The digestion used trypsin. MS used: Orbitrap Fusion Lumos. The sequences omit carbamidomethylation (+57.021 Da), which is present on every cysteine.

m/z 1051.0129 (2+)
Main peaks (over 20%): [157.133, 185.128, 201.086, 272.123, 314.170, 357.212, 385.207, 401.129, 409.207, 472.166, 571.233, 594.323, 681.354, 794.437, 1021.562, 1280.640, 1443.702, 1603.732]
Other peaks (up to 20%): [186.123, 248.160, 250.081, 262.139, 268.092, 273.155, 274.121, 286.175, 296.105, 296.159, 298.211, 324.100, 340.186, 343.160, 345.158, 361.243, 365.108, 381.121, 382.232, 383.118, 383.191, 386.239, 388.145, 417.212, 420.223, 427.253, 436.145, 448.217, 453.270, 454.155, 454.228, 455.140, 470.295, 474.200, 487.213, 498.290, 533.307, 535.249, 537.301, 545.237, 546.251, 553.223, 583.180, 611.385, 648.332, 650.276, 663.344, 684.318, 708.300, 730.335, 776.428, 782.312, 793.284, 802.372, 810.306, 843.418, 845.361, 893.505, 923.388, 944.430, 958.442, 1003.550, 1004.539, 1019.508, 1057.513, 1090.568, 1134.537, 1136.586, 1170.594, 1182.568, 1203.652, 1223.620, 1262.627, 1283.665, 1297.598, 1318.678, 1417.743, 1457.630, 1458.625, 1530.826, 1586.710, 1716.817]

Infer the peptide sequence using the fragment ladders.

At charge 2+, a precursor m/z of 1051.0129 gives a neutral mass of 2100.011 Da.

Starting from water plus a proton (19.018), the y series reads from the C-terminus:
y2 262.139: +243.121 = a gap consistent with D + K, or R + S
y3 409.207: +147.068 = F
y4 537.301: +128.094 = K
y5 594.323: +57.022 = G
y6 681.354: +87.031 = S
y7 794.437: +113.083 = L/I
y8 893.505: +99.068 = V
y9 1021.562: +128.057 = Q
y10 1136.586: +115.024 = D
y11 1223.620: +87.034 = S
y12 1280.640: +57.020 = G
y13 1443.702: +163.062 = Y
y14 1603.732: +160.030 = C(+57.02)
y15 1716.817: +113.085 = L/I
Delta mass, final y ion to intact peptide (MH+): 384.20 = residues not identified by this step

From the N-terminus, the b series, with one proton (1.007) as its origin:
b2 185.128: +184.121 = a gap consistent with A + L/I
b3 314.170: +129.042 = E
b4 385.207: +71.037 = A
b5 498.290: +113.083 = L/I

So far the sequence reads [184.121]EALCYGSDQVLSGKF[243.121], with masses in place of the unread parts. Leu and Ile weigh the same, so both are written L.

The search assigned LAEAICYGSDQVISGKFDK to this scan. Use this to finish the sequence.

LA accounts for the 184.121 gap (calc. 184.121).
DK accounts for the 243.121 gap (calc. 243.122).
Total: 2100.020 Da calculated, 2100.011 Da from the precursor.

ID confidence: very strong
Ion assignments:
262.14 y2
409.21 y3
537.30 y4
594.32 y5
681.35 y6
794.44 y7
893.51 y8
1021.56 y9
1136.59 y10
1223.62 y11
1280.64 y12
1443.70 y13
1603.73 y14
802.37 y14^2+
1716.82 y15
185.13 b2
314.17 b3
385.21 b4
498.29 b5
663.34 y6-H2O
776.43 y7-H2O
1003.55 y9-H2O
1004.54 y9-NH3
1262.63 y12-H2O
1586.71 y14-NH3
296.16 b3-H2O
157.13 a2
286.18 a3
357.21 a4
470.30 a5
186.12 internal GK
201.09 internal AE
272.12 internal AEA
273.16 internal SGK
274.12 internal IC
296.11 internal CY-CO
324.10 internal CY
343.16 internal DQV
345.16 internal AIC
381.12 internal CYG
386.24 internal ISGK
388.15 internal GSDQ
420.22 internal SGKF
448.22 internal GKFD
474.20 internal EAIC